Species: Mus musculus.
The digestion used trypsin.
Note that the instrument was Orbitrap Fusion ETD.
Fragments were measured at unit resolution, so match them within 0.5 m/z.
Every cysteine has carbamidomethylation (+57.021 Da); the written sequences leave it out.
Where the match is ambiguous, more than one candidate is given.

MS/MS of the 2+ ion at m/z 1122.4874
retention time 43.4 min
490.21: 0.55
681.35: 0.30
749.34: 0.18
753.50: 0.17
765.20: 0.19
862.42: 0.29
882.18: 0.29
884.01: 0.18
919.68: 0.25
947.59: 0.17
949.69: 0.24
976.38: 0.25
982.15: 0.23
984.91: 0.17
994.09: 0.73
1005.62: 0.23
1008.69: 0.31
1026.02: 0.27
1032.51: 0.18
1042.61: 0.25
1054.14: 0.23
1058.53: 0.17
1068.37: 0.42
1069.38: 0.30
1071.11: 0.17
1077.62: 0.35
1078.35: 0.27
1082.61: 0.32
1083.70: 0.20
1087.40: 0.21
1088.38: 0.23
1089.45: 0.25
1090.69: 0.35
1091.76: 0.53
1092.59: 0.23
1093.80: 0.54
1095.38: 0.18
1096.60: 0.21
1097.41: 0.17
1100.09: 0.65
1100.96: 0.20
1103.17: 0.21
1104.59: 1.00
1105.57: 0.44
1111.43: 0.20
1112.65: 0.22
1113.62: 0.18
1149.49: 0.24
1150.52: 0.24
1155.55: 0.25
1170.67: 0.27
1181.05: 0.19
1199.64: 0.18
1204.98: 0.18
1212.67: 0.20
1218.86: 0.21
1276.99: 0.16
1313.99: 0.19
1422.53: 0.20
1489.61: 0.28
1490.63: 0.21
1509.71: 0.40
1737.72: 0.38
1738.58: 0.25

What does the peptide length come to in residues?
19 residues.

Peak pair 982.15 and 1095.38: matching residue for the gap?
Difference 113.23, in line with leucine or isoleucine (L/I) (residue mass 113.08).

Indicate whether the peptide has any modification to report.
No, nothing to report.

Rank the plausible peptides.
CPPNEHSCLGTELCVPMSR, 0.99

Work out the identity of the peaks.
490.21  y4
749.34  y6
862.42  y7
982.15  b8
994.09  y17++
1042.61  y18++
1078.35  b9-NH3
1095.38  b9
1149.49  y10
1422.53  y12
1509.71  y13
1737.72  b15-NH3
1738.58  b15-NH3 isotope

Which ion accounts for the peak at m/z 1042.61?
The peak at m/z 1042.61 is the ion y18++, which here means the last 18 residues (PPNEHSCLGTELCVPMSR), charge 2+.

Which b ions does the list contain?
b8 and b9.